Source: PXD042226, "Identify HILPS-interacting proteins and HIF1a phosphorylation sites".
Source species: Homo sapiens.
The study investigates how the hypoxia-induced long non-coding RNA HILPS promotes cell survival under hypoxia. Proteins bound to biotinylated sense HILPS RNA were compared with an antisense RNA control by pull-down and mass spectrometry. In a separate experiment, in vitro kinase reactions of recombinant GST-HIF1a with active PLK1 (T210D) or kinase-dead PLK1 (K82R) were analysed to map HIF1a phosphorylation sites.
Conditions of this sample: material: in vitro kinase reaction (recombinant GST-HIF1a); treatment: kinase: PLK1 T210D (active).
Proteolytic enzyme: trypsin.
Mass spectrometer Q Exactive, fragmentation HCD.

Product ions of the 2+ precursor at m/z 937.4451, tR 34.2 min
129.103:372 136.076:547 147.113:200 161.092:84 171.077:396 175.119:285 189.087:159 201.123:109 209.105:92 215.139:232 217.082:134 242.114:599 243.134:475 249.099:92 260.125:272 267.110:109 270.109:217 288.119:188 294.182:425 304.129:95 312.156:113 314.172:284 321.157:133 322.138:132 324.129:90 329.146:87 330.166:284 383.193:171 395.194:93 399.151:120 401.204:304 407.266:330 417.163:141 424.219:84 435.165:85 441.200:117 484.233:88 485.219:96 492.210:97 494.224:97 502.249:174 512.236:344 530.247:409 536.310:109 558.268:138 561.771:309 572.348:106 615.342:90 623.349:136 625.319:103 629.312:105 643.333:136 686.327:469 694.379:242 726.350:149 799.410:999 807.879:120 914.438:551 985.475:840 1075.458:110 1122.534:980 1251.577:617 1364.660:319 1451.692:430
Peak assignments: 136.076 = imm(Y), 161.092 = a2, 171.077 = b2-18, 175.119 = y1, 189.087 = b2, 201.123 = int. SL, 209.105 = int. HA, 215.139 = int. LE-28, 242.114 = b3-18, 243.134 = int. LE, 249.099 = int. EH-18, 260.125 = b3, 267.110 = int. EH, 304.129 = int. SAY-18, 312.156 = int. SLE-18, 321.157 = y2-17, 322.138 = int. SAY, 324.129 = int. HAD, 330.166 = int. SLE, 484.233 = y9-18^2, 492.210 = b5-18, 558.268 = y4, 561.771 = y10^2, 686.327 = y6, 726.350 = y13^2, 799.410 = y7, 807.879 = y14^2, 914.438 = y8, 985.475 = y9, 1122.534 = y10, 1251.577 = y11, 1364.660 = y12, 1451.692 = y13
Possible sequences:
- TSAYSLEHADLGAGYYR, confident, 99%
Mods: none
Theoretical neutral mass: 1872.8642 Da
Explained intensity: 65%
Bond coverage: 12 of 16
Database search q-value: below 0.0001
Species: Homo sapiens
Residues whose order the peaks leave open: T1-S2, G12-A13, G14-Y16